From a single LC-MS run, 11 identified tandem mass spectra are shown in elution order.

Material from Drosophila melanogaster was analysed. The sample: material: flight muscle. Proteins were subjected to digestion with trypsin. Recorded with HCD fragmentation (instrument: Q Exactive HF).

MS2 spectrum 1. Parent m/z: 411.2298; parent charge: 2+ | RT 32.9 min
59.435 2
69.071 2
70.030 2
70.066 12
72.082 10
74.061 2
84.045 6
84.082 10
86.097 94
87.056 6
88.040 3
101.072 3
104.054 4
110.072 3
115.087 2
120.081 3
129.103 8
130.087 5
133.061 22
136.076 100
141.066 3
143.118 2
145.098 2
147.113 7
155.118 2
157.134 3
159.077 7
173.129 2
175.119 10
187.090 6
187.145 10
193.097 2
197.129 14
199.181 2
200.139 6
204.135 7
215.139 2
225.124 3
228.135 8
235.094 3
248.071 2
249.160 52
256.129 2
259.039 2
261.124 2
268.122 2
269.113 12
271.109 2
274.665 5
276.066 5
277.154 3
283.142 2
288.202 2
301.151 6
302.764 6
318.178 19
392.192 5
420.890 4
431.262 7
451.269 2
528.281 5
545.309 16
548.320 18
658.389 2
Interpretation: YINLNGK
Reliability: 99%
Elemental formula: C37H60N10O11; Calculated monoisotopic mass: 820.4443 Da; Bonds covered: 6 of 6; Neutral mass: 820.445 Da; Order not fixed by the main ion series: none
Ion assignments: 147.11 y1; 204.14 y2; 318.18 y3; 431.26 y4; 545.31 y5; 658.39 y6; 277.15 b2; 129.10 y1-18; 130.09 y1-17; 301.15 y3-17; 528.28 y5-17; 249.16 a2; 200.14 int IN-28; 228.14 int IN; 84.08 imm K-17; 86.10 imm L/I; 87.06 imm N; 136.08 imm Y

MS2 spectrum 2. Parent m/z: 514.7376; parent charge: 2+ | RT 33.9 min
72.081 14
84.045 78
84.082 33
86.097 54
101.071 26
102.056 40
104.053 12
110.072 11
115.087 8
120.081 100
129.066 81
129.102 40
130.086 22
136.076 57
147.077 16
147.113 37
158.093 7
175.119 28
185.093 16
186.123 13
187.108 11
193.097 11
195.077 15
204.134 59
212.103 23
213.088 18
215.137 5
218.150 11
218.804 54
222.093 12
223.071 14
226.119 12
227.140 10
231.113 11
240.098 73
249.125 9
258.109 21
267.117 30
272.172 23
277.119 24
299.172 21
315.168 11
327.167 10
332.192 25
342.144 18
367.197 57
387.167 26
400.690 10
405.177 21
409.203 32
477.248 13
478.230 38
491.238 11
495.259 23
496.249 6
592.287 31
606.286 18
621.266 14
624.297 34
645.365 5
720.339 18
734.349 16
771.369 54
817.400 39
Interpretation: EQFEQYGK
Reliability: 99%
Elemental formula: C46H65N11O16; Calculated monoisotopic mass: 1027.4611 Da; Bonds covered: 6 of 7; Neutral mass: 1027.461 Da; Order not fixed by the main ion series: E1-Q2
Ion assignments: 147.11 y1; 204.13 y2; 367.20 y3; 495.26 y4; 624.30 y5; 771.37 y6; 258.11 b2; 405.18 b3; 129.10 y1-18; 130.09 y1-17; 186.12 y2-18; 187.11 y2-17; 477.25 y4-18; 478.23 y4-17; 606.29 y5-18; 240.10 b2-18; 387.17 b3-18; 102.06 a1; 249.13 int FE-28; 277.12 int FE; 84.05 imm E-18; 84.08 imm K-17; 101.07 imm Q; 120.08 imm F; 136.08 imm Y

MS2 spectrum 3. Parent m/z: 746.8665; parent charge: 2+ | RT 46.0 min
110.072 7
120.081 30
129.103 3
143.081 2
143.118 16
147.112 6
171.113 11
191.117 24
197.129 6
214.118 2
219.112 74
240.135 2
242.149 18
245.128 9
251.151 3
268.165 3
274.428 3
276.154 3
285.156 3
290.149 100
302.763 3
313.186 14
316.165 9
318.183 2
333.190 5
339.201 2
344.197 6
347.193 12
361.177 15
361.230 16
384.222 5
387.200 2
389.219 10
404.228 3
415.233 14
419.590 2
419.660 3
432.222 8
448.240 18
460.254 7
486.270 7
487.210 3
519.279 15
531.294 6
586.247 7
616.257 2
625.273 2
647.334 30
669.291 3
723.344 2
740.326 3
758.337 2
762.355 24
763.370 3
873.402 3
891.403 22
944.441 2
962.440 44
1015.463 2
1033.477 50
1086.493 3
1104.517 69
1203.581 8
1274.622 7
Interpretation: FAAVAAAEDGAATAEK
Reliability: 99%
Elemental formula: C64H101N17O24; Calculated monoisotopic mass: 1491.7205 Da; Bonds covered: 13 of 15; Protein's organism: Drosophila melanogaster; Neutral mass: 1491.718 Da; Order not fixed by the main ion series: F1-A2, G10-A11
Ion assignments: 147.11 y1; 276.15 y2; 347.19 y3; 448.24 y4; 519.28 y5; 647.33 y7; 762.36 y8; 891.40 y9; 962.44 y10; 1033.48 y11; 1104.52 y12; 1203.58 y13; 1274.62 y14; 219.11 b2; 290.15 b3; 389.22 b4; 460.25 b5; 531.29 b6; 129.10 y1-18; 873.40 y9-18; 1015.46 y11-18; 1086.49 y12-18; 191.12 a2; 143.08 int AA; 143.12 int AV-28; 171.11 int AV; 214.12 int AAA; 242.15 int AAV; 313.19 int AAVA; 120.08 imm F

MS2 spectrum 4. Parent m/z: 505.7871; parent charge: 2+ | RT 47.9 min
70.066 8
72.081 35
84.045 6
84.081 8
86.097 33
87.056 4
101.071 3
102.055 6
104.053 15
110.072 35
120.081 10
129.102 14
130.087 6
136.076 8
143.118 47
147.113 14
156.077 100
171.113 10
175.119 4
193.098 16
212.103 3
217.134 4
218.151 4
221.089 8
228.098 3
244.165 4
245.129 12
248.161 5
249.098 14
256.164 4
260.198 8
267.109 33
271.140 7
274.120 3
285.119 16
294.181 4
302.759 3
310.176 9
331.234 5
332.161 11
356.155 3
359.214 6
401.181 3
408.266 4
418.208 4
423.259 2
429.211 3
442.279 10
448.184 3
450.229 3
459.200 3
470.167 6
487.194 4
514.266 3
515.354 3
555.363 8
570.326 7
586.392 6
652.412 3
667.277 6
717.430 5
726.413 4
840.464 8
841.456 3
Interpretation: AVNGVFLYK
Reliability: 99%
Elemental formula: C49H75N11O12; Calculated monoisotopic mass: 1009.5597 Da; Bonds covered: 6 of 8; Protein's organism: Drosophila melanogaster; Neutral mass: 1009.560 Da; Order not fixed by the main ion series: A1-V2, G4-V5
Ion assignments: 147.11 y1; 310.18 y2; 423.26 y3; 570.33 y4; 726.41 y6; 840.46 y7; 171.11 b2; 129.10 y1-18; 130.09 y1-17; 143.12 a2; 271.14 int VNG; 418.21 int NGVF; 72.08 imm V; 84.08 imm K-17; 86.10 imm L/I; 87.06 imm N; 120.08 imm F; 136.08 imm Y

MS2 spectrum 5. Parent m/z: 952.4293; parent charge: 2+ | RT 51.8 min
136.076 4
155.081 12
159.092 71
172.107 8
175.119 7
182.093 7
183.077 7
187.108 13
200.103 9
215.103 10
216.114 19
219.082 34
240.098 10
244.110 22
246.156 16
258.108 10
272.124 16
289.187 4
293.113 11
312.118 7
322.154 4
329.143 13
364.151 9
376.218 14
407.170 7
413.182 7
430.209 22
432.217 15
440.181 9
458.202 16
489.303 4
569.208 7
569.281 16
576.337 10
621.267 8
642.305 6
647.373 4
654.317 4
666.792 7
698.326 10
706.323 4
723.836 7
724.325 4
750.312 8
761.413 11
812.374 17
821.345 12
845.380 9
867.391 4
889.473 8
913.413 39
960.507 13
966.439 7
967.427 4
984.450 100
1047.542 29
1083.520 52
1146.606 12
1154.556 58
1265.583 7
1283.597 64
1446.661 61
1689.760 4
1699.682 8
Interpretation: DVGWYEAVATNEHGEAR
Reliability: 99%
Elemental formula: C82H118N24O29; Calculated monoisotopic mass: 1902.8497 Da; Bonds covered: 14 of 16; Protein's organism: Drosophila melanogaster; Neutral mass: 1902.844 Da; Order not fixed by the main ion series: D1-V2, G14-E15
Ion assignments: 175.12 y1; 246.16 y2; 432.22 y4; 569.28 y5; 698.33 y6; 812.37 y7; 913.41 y8; 984.45 y9; 1083.52 y10; 1154.56 y11; 1283.60 y12; 642.31 y12^2+; 1446.66 y13; 723.84 y13^2+; 1689.76 y15; 845.38 y15^2+; 215.10 b2; 272.12 b3; 458.20 b4; 621.27 b5; 750.31 b6; 821.35 b7; 966.44 y9-18; 967.43 y9-17; 1265.58 y12-18; 187.11 a2; 430.21 a4; 216.11 int GW-28; 240.10 int GEA-18; 244.11 int GW; 258.11 int GEA; 293.11 int YE; 364.15 int YEA; 407.17 int GWY; 136.08 imm Y; 159.09 imm W

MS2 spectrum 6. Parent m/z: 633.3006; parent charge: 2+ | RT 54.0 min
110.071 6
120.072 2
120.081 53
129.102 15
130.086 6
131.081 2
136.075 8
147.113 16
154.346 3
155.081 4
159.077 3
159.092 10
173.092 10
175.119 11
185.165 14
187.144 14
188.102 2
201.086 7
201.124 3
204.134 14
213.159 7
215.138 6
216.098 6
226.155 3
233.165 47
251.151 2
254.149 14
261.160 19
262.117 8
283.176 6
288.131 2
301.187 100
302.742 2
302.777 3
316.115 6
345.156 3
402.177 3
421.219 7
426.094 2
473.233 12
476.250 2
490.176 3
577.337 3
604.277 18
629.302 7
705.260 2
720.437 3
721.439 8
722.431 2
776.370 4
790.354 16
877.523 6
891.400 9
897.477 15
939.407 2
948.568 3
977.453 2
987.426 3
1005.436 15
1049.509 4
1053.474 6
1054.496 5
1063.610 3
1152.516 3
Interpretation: IFNTWMGDPGK
Reliability: 99%
Elemental formula: C58H84N14O16S; Calculated monoisotopic mass: 1264.5910 Da; Bonds covered: 9 of 10; Neutral mass: 1264.587 Da; Order not fixed by the main ion series: G7-D8
Ion assignments: 147.11 y1; 204.13 y2; 301.19 y3; 473.23 y5; 604.28 y6; 790.35 y7; 891.40 y8; 1005.44 y9; 1152.52 y10; 261.16 b2; 476.25 b4; 129.10 y1-18; 130.09 y1-17; 283.18 y3-18; 987.43 y9-18; 233.17 a2; 155.08 int PG; 188.10 int NT-28; 216.10 int NT; 262.12 int FN; 402.18 int NTW; 490.18 int WMGD; 120.08 imm F; 159.09 imm W

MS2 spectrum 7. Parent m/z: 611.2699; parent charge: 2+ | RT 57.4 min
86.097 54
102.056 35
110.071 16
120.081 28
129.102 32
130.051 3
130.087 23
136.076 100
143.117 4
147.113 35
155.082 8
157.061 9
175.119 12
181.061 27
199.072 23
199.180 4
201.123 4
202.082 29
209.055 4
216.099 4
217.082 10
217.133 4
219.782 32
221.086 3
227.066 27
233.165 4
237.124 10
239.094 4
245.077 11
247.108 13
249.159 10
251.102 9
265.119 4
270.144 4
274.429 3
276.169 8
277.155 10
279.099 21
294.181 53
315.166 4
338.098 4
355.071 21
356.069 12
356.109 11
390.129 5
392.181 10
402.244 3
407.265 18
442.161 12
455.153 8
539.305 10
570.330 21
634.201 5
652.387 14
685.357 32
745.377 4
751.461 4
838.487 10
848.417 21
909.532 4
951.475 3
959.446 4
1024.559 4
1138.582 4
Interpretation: EDEYDYLFK
Reliability: 99%
Elemental formula: C57H76N10O20; Calculated monoisotopic mass: 1220.5237 Da; Bonds covered: 7 of 8; Neutral mass: 1220.525 Da; Order not fixed by the main ion series: E1-D2
Ion assignments: 147.11 y1; 294.18 y2; 407.27 y3; 570.33 y4; 685.36 y5; 848.42 y6; 245.08 b2; 129.10 y1-18; 130.09 y1-17; 276.17 y2-18; 277.16 y2-17; 959.45 y7-18; 227.07 b2-18; 356.11 b3-18; 634.20 b5-18; 102.06 a1; 217.08 a2; 251.10 int YD-28; 279.10 int YD; 392.18 int DYL; 442.16 int YDY; 86.10 imm L/I; 120.08 imm F; 136.08 imm Y

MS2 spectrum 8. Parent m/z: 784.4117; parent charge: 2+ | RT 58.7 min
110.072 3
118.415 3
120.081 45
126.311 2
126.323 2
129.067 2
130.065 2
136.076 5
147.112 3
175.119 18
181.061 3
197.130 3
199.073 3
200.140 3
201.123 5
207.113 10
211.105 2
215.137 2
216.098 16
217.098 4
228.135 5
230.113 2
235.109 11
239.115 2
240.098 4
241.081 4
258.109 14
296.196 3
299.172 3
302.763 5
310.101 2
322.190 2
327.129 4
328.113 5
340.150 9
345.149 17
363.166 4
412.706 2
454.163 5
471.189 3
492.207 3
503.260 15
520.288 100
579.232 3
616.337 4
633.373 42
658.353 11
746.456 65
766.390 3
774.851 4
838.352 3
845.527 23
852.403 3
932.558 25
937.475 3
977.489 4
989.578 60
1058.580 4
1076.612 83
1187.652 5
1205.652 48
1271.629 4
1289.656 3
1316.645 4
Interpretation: FSQESGSVILPTFR
Reliability: 99%
Elemental formula: C71H110N18O22; Calculated monoisotopic mass: 1566.8042 Da; Bonds covered: 11 of 13; Protein's organism: Drosophila melanogaster; Neutral mass: 1566.809 Da; Order not fixed by the main ion series: F1-S2, P11-T12
Ion assignments: 175.12 y1; 322.19 y2; 520.29 y4; 633.37 y5; 746.46 y6; 845.53 y7; 932.56 y8; 989.58 y9; 1076.61 y10; 1205.65 y11; 235.11 b2; 363.17 b3; 492.21 b4; 503.26 y4-17; 1187.65 y11-18; 658.35 y12-18^2+; 217.10 b2-18; 207.11 a2; 216.10 int SQ; 230.11 int QE-28; 240.10 int QE-18; 258.11 int QE; 120.08 imm F

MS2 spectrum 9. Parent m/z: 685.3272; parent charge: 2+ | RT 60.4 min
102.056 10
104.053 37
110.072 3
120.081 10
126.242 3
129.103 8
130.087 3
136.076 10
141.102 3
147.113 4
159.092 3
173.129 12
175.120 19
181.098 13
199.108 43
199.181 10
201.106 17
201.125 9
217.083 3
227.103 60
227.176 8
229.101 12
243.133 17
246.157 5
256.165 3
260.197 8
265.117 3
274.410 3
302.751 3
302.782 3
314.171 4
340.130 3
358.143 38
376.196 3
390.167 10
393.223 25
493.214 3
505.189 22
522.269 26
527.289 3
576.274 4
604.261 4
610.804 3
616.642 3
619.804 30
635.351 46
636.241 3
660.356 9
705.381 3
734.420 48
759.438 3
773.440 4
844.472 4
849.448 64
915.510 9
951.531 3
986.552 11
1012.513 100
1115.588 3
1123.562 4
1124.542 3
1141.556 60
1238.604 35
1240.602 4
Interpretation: MPEYDVIEFAR
Reliability: 99%
Elemental formula: C62H92N14O19S; Calculated monoisotopic mass: 1368.6384 Da; Bonds covered: 10 of 10; Protein's organism: Drosophila melanogaster; Neutral mass: 1368.640 Da; Order not fixed by the main ion series: none
Ion assignments: 175.12 y1; 246.16 y2; 393.22 y3; 522.27 y4; 635.35 y5; 734.42 y6; 849.45 y7; 1012.51 y8; 1141.56 y9; 1238.60 y10; 619.80 y10^2+; 229.10 b2; 358.14 b3; 636.24 b5; 376.20 y3-17; 1124.54 y9-17; 610.80 y10-18^2+; 340.13 b3-18; 201.11 a2; 199.11 int PE-28; 227.10 int PE; 243.13 int IE; 390.17 int PEY; 604.26 int PEYDV; 102.06 imm E; 104.05 imm M; 120.08 imm F; 136.08 imm Y

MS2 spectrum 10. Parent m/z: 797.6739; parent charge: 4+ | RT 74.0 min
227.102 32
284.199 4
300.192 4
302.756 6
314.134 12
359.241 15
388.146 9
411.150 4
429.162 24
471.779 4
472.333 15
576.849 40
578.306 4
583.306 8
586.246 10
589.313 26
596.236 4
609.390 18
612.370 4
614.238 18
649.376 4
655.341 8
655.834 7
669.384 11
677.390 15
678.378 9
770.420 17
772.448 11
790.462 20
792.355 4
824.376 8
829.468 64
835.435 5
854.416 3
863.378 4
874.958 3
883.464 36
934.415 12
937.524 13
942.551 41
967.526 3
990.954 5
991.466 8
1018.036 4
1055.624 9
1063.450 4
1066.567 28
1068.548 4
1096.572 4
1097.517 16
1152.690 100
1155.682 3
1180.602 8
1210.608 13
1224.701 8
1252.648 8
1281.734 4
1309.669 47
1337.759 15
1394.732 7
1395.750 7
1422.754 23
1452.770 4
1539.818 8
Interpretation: VLAANAHIFEWGLPESDGGAPLLGYHIAIR
Reliability: 99%
Elemental formula: C148H223N39O40; Calculated monoisotopic mass: 3186.6615 Da; Bonds covered: 17 of 29; Protein's organism: Drosophila melanogaster; Neutral mass: 3186.666 Da; Order not fixed by the main ion series: V1-A3, A4-I8, P14-E15, S16-D17, H26-I27, A28-R30
Ion assignments: 359.24 y3; 609.39 y5; 772.45 y6; 829.47 y7; 942.55 y8; 471.78 y8^2+; 1055.62 y9; 1152.69 y10; 576.85 y10^2+; 612.37 y11^2+; 1337.76 y13; 669.38 y13^2+; 1539.82 y15; 770.42 y15^2+; 883.46 y17^2+; 589.31 y17^3+; 284.20 b3; 790.46 b8; 937.52 b9; 1066.57 b10; 1252.65 b11; 1309.67 b12; 655.34 b12^2+; 1422.75 b13; 874.96 y17-17^2+; 227.10 int PE; 314.13 int PES; 429.16 int PESD

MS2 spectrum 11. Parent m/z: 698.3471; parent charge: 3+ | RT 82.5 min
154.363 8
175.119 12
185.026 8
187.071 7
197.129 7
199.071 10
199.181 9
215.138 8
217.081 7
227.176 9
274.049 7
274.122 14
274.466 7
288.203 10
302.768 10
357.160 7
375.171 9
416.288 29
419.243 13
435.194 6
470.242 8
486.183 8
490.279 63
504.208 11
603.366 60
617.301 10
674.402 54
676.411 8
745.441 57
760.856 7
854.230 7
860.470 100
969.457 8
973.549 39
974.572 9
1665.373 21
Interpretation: IC(cam)TIEGTESEIDAALAMIR
Reliability: 99%
Elemental formula: C87H149N23O32S2; Calculated monoisotopic mass: 2092.0180 Da; Bonds covered: 12 of 18; Protein's organism: Drosophila melanogaster; Neutral mass: 2092.019 Da; Order not fixed by the main ion series: I1-C2, I4-E5, G6-E10
Ion assignments: 175.12 y1; 288.20 y2; 419.24 y3; 490.28 y4; 603.37 y5; 674.40 y6; 745.44 y7; 860.47 y8; 973.55 y9; 274.12 b2; 375.17 b3; 617.30 b5; 357.16 b3-18; 470.24 b4-18; 187.07 int EG; 197.13 int TI-18; 199.07 int ES-18; 215.14 int TI; 217.08 int ES